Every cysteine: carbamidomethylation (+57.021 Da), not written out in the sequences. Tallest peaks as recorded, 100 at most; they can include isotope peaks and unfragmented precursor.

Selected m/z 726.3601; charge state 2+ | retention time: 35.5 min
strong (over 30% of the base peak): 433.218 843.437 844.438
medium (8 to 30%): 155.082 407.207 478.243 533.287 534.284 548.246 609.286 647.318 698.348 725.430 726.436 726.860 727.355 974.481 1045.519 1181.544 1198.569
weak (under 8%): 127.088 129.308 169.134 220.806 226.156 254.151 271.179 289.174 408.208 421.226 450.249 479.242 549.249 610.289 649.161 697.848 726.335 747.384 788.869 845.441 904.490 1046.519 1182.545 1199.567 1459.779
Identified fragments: 127.088: a2, 155.082: b2, 226.156: a3, 254.151: b3, 407.207: b4, 408.208: b4+i, 433.218: y4, 450.249: a5, 478.243: b5, 479.242: b5+i, 548.246: y5, 549.249: y5+i, 609.286: b6, 610.289: b6+i, 647.318: y6, 697.848: y13²⁺, 843.437: y8, 844.438: y8+i, 845.441: y8+2i, 974.481: y9, 1045.519: y10, 1046.519: y10+i, 1181.544: y11-NH3, 1182.545: y11-NH3+i, 1198.569: y11, 1199.567: y11+i
Ranked matches:
1. GPVH(+15.99)AMPVVDSGNR, probability 0.99
Modified residues: oxidation on H4
Share of listed intensity explained: 73%
Precursor neutral mass: 1450.706 Da
Order not fixed by the main ion series: P7-V8, S11-R14

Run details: The sample was taken from Homo sapiens. enzyme=trypsin. The method of fragmentation was HCD.